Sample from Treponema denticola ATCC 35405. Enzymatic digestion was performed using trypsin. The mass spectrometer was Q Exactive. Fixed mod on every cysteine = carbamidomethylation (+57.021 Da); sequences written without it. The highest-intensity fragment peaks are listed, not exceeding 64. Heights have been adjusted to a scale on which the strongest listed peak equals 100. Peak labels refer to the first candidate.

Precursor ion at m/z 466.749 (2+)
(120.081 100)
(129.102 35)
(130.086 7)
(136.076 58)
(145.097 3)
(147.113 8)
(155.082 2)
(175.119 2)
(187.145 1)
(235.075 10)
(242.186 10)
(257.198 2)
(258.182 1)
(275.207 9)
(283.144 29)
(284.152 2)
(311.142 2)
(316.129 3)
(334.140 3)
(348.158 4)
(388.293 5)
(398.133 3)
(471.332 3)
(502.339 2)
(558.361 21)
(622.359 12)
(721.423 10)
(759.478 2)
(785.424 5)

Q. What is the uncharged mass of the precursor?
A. The calculation (m/z − 1.00728) × 2 returns 931.483 Da.

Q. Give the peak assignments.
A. 147.113 = y1 +K, 275.207 = y2 +K, 388.293 = y3 +L, 622.359 = y5 +SM[+15.9949], 785.424 = y6 +Y, 311.142 = b2 +FY, 129.102 = y1-H2O, 130.086 = y1-NH3, 257.198 = y2-H2O, 258.182 = y2-NH3, 471.332 = y4-CH4SO, 558.361 = y5-CH4SO, 721.423 = y6-CH4SO, 283.144 = a2, 235.075 = int(SM[+15.9949]), 242.186 = int(LK), 348.158 = int(SM[+15.9949]L), 120.081 = imm(F), 136.076 = imm(Y)

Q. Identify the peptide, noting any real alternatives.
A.
- FYSM[+15.9949]LKK [0.99]